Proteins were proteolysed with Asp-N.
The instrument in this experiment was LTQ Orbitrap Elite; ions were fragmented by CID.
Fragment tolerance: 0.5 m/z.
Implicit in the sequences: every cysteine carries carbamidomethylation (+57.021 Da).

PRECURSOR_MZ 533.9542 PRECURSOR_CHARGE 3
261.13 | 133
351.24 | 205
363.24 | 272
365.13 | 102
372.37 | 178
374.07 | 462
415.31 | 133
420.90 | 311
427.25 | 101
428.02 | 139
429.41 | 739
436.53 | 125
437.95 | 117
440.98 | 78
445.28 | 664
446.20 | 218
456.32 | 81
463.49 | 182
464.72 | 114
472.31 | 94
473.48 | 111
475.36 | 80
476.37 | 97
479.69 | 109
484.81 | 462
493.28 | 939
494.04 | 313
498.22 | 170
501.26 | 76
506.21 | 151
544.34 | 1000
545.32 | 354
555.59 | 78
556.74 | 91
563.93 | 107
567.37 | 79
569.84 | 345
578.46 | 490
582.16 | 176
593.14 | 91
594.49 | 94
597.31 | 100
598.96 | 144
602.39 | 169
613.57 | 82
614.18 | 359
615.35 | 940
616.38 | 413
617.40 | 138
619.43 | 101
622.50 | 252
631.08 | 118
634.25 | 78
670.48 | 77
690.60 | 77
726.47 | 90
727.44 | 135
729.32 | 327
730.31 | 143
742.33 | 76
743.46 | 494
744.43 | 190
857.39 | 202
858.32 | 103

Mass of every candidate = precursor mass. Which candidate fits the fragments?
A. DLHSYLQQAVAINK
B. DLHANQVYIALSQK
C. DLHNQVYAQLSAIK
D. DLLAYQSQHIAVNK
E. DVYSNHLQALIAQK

(A)
Number of matched b and y ions: 17 for A, 5 for B, 4 for C, 5 for D and 4 for E.

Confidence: 99%
Ion assignments: y2 at 261.13, b6++ at 365.13, y7++ at 372.37, y4-H2O at 427.25, b7++ at 429.41, y8++ at 436.53, y4 at 445.28, y4 isotope at 446.20, b8++ or y9++ at 493.28, y5 at 544.34, y5 isotope at 545.32, b10++ at 578.46, b11++ at 614.18, y6 at 615.35, y6 isotope at 616.38, b12++ at 670.48, b13++ at 727.44, b6 at 729.32, b6 isotope at 730.31, y7 at 743.46, y7 isotope at 744.43, b7 at 857.39, b7 isotope at 858.32